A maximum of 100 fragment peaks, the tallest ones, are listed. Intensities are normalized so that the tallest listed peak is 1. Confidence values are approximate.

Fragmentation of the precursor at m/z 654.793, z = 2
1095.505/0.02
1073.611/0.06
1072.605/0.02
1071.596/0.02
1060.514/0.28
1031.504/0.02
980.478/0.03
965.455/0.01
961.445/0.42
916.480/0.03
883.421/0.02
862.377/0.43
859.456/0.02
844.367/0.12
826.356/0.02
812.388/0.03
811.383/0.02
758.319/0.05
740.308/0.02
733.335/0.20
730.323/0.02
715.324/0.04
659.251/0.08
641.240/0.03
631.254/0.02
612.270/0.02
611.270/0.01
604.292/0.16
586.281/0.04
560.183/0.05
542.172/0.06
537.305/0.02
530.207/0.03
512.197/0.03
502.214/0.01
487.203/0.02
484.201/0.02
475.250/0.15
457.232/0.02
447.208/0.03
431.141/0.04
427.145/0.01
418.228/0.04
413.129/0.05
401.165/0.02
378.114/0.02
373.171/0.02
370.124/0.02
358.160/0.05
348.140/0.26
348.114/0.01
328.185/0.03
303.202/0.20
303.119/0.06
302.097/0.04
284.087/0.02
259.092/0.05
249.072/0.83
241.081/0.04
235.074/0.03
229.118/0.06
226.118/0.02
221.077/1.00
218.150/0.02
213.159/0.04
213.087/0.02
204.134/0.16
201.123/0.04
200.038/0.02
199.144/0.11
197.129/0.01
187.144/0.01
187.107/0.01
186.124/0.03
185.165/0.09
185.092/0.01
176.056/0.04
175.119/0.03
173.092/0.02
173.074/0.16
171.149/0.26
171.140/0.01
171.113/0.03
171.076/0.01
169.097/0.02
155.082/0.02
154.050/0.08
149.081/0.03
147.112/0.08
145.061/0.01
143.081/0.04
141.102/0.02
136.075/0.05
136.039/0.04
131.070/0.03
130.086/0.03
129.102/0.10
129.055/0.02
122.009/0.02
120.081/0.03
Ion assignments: a1 at 122.009; y1-H2O at 129.102; y1-NH3 at 130.086; y1 at 147.112; internal VV-CO at 171.149; y2-H2O at 186.124; y2-NH3 at 187.107; internal VV at 199.144; internal VE-CO at 201.123; y2 at 204.134; a2 at 221.077; internal VE at 229.118; internal EE-H2O at 241.081; b2 at 249.072; internal EE at 259.092; internal EGD-H2O at 284.087; internal EGD at 302.097; y3 at 303.202; internal VVE at 328.185; b3 at 348.140; internal VEE at 358.160; internal EGDV at 401.165; y4 at 418.228; internal EEGD at 431.141; b4 at 447.208; internal VVEE at 457.232; y5 at 475.250; internal VEEE at 487.203; y6-H2O at 586.281; y6 at 604.292; y7-H2O at 715.324; y7 at 733.335; y8-H2O at 844.367; y8 at 862.377; y9 at 961.445; y10 at 1060.514
Leading candidate: C(mmts)VVVEEEGDVGK, probability 0.99
Molecular formula: C53H89N13O21S2
Calculated monoisotopic mass: 1307.5737 Da
Matched intensity: 74%
Bonds covered: 10 of 11
Observed mass: 1307.571 Da
Specificity: one end was not made by the enzyme
Order not shown by the fragments: C1-V2

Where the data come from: Sample: Marchantia polymorpha. Proteolysis: trypsin. Instrument and fragmentation method: Orbitrap Exploris 480, HCD.